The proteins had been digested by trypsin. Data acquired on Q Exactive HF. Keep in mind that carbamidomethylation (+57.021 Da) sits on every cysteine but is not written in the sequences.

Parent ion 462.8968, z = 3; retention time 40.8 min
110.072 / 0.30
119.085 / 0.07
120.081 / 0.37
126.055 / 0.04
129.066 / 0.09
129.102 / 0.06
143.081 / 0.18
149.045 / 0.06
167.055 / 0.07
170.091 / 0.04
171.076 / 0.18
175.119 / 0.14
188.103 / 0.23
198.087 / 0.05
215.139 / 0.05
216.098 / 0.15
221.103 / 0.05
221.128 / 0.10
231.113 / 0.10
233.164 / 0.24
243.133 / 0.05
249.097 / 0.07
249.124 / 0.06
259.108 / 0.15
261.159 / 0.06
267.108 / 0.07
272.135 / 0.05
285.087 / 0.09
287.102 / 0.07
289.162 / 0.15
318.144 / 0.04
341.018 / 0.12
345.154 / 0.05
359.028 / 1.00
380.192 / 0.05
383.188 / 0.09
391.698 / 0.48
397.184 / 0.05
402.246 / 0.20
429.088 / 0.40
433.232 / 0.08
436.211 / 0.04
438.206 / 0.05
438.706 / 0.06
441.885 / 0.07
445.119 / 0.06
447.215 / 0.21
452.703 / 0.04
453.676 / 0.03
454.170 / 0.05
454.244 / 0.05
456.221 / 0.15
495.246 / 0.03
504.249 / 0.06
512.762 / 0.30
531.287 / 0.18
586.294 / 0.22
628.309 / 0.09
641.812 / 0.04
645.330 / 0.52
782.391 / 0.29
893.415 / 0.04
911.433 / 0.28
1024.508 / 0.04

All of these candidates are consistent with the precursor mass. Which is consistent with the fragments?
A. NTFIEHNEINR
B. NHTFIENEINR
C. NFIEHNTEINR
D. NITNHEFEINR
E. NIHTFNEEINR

A (NTFIEHNEINR).

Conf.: 99%
What each peak is:
110.072 → immonium H
120.081 → immonium F
175.119 → y(1)
188.103 → a(2)
198.087 → b(2)-18
215.139 → internal IE-28
216.098 → b(2)
221.128 → internal TF-28
231.113 → internal TF-18
233.164 → internal FI-28
243.133 → internal IE
249.097 → internal EH-18
249.124 → internal TF
261.159 → internal FI
267.108 → internal EH
272.135 → y(2)-17
289.162 → y(2)
345.154 → b(3)-18
380.192 → internal IEH
383.188 → y(6)-17^2
391.698 → y(6)^2
402.246 → y(3)
447.215 → y(7)-18^2
456.221 → y(7)^2
504.249 → y(8)-17^2
512.762 → y(8)^2
531.287 → y(4)
586.294 → y(9)^2
628.309 → y(5)-17
645.330 → y(5)
782.391 → y(6)
893.415 → y(7)-18
911.433 → y(7)
1024.508 → y(8)